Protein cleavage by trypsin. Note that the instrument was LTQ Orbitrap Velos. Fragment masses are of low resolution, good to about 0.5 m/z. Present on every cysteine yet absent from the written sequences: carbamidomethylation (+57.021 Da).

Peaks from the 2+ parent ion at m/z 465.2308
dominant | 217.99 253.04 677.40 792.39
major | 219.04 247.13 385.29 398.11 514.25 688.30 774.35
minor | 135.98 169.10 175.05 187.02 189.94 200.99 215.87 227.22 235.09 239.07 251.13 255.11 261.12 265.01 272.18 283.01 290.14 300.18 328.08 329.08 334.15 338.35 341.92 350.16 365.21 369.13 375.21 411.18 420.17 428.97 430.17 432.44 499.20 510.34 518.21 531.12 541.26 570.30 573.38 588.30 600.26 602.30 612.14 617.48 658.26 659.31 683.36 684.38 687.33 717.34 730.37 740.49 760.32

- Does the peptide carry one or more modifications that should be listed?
  No, none.

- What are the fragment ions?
  175.05 y1 +R; 272.18 y2 +P; 385.29 y3 +I; 514.25 y4 +E; 677.40 y5 +Y; 792.39 y6 +D; 253.04 b2 +HD; 658.26 b5 +YEI; 255.11 y2-NH3; 659.31 y5-H2O; 235.09 b2-H2O; 398.11 b3-H2O; 135.98 immonium Y

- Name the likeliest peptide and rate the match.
  HDYEIPR (99%)